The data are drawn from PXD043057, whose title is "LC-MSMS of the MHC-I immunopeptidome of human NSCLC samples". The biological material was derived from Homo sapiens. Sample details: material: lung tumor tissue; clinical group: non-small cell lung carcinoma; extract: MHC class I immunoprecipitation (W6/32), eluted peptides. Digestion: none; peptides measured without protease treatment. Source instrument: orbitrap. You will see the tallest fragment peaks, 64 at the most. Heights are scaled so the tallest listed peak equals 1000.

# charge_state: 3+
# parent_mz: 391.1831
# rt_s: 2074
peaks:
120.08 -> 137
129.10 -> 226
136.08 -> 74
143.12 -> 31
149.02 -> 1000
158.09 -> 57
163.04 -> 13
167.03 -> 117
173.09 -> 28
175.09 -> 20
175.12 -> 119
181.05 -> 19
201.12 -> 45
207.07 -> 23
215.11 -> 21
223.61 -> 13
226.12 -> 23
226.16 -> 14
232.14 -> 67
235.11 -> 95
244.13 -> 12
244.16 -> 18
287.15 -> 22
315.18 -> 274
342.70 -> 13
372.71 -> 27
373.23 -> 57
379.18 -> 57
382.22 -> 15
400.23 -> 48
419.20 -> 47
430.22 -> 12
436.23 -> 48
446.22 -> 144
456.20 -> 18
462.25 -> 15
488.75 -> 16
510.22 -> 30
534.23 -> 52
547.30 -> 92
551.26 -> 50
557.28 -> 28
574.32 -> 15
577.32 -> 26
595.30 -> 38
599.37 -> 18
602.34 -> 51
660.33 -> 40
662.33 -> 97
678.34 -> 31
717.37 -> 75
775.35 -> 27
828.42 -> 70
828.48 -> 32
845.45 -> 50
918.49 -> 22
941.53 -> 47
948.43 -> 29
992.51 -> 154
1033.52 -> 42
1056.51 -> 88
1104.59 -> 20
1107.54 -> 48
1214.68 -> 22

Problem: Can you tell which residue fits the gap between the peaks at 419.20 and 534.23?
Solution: Measured gap 115.03 versus residue mass 115.03: a match to aspartate (D).

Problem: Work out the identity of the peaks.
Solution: 120.08 = imm(F), 158.09 = y1-NH3, 175.12 = y1, 215.11 = y2-NH3, 232.14 = y2, 235.11 = a2, 315.18 = y3-CH4SO, 379.18 = y3, 400.23 = RDK internal, 419.20 = b3, 446.22 = y7-H2O++, 510.22 = y4, 534.23 = b4, 547.30 = FRDK internal, 574.32 = y5-CH4SO, 662.33 = b5, 775.35 = b6-H2O, 845.45 = y7-CH4SO, 992.51 = y8-CH4SO, 1056.51 = y8

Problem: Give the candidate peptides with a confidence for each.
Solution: DFRDKMM[+15.9949]GR 95%

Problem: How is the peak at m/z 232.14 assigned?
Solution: m/z 232.14 represents y2, namely the last 2 residues (GR), charge 1+.

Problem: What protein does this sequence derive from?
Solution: YLP motif-containing protein 1 (YLPM1, P49750), residues 1056 to 1064.

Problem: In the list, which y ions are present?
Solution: y1, y2, y3, y4 and y8.

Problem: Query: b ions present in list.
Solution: b3, b4 and b5.